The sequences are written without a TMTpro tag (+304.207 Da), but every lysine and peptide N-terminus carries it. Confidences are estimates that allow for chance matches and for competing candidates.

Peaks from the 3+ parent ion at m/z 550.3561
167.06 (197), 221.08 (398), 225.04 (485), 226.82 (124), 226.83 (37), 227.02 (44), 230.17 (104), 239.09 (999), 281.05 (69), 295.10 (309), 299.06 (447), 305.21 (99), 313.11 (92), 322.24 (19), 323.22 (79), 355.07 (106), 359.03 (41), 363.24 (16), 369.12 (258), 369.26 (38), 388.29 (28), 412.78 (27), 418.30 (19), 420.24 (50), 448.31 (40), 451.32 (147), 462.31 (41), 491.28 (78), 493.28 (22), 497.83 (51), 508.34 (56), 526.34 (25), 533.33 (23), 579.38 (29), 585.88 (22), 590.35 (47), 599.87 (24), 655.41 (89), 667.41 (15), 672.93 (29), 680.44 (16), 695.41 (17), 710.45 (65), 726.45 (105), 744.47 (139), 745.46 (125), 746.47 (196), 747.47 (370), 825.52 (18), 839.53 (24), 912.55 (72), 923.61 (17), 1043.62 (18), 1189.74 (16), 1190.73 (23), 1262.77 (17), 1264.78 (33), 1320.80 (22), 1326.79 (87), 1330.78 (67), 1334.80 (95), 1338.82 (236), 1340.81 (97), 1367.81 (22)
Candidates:
  KSVAGFK (prob. 90%)
PTMs: only the fixed ones
Molecular formula: C58[13C]21H132N12[15N]6O18
Mass error: -1.8 ppm
Backbone bonds with an ion: 6 of 6
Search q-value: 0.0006
Neutral mass: 1648.046 Da
Order taken from the database: none
Explained peaks: 305.21 [tag ion], 369.26 [b1^2+], 412.78 [b2^2+], 451.32 [y1], 462.31 [b3^2+], 497.83 [b4^2+], 526.34 [b5^2+], 599.87 [b6^2+], 655.41 [y3], 726.45 [y4], 825.52 [y5], 912.55 [y6], 923.61 [b3]

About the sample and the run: The digestion used trypsin. MS used: Orbitrap Fusion Lumos.